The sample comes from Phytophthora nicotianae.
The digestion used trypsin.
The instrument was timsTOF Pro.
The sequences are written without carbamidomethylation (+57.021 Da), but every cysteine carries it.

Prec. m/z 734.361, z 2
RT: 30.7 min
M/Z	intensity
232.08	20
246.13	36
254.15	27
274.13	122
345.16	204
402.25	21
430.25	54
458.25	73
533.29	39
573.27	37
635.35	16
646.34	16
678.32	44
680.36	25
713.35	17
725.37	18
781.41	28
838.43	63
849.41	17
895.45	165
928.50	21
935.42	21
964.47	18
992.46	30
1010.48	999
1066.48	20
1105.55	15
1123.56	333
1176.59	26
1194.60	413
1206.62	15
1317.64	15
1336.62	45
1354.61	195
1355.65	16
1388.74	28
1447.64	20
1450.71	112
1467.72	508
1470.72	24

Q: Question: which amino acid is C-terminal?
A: It is arginine (R).

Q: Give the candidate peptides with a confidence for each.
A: LCAIN[Deamidated]GGTFMLNR (near certain)

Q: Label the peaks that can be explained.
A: 232.08 int(CA); 274.13 b2+; 345.16 b3+; 402.25 y3+; 430.25 a4+; 458.25 b4+; 533.29 y4+; 573.27 b5+; 680.36 y5+; 781.41 y6+; 838.43 y7+; 895.45 y8+; 992.46 y9-H2O+; 1010.48 y9+; 1066.48 b10+; 1105.55 y10-H2O+; 1123.56 y10+; 1176.59 y11-H2O+; 1194.60 y11+; 1336.62 y12-H2O+; 1467.72 precursor+

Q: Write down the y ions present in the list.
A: y3, y4, y5, y6, y7, y8, y9, y10 and y11.